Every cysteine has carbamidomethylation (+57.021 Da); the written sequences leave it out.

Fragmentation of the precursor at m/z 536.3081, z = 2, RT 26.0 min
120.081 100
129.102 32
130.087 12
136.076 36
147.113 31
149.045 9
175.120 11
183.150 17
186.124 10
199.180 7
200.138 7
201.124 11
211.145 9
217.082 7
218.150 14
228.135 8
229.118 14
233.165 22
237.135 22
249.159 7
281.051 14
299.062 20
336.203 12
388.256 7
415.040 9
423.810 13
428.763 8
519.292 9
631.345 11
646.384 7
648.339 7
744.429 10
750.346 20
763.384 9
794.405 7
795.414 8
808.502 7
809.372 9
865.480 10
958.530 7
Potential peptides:
#1 IDVLENQIK [near certain]
PTMs: none
Elemental formula: C47H82N12O16
Mass error: +4.2 ppm
Matched intensity: 24%
Bonds covered: 6 of 8
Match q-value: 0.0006
Neutral mass: 1070.602 Da
Assignments:
y1-H2O 129.102
y1-NH3 130.087
y1 147.113
a2 201.124
b2 229.118
y3 388.256
y5 631.345
y6 744.429
b7-H2O 794.405
y8 958.530

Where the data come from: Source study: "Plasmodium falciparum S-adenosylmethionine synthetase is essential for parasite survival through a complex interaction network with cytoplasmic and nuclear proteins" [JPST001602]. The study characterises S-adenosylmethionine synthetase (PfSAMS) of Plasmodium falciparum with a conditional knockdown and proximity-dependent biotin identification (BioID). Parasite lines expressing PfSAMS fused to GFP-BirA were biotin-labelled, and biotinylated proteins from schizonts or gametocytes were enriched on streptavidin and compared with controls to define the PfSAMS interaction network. Experimental condition: organism: Plasmodium falciparum; strain: NF54; extract: streptavidin pull-down of biotinylated proteins; method: nanoLC-MS/MS Orbitrap Exploris 480 DDA positive mode. The peptides come from proteins digested with trypsin. Fragmentation was done with HCD.